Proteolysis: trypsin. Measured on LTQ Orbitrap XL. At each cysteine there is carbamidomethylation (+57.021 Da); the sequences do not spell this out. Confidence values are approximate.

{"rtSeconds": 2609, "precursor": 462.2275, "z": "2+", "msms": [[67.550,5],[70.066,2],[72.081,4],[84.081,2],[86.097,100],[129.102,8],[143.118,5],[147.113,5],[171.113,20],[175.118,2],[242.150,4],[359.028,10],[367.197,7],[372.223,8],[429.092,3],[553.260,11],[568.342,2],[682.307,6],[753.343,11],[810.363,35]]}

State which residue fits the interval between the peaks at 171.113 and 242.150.
The observed gap, 71.037, agrees with the residue mass of alanine (A), 71.037.

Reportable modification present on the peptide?
No, there is none to report.

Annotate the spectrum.
84.081 is immonium K-NH3, 86.097 is immonium L/I, 129.102 is y1-H2O, 143.118 is a2, 147.113 is y1, 171.113 is b2, 242.150 is b3, 367.197 is y3, 553.260 is y5, 682.307 is y6, 753.343 is y7, 810.363 is y8

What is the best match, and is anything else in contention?
LGAEGEGYK, 99%

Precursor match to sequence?
By calculation the m/z is 462.2271, which means an error of +0.9 ppm.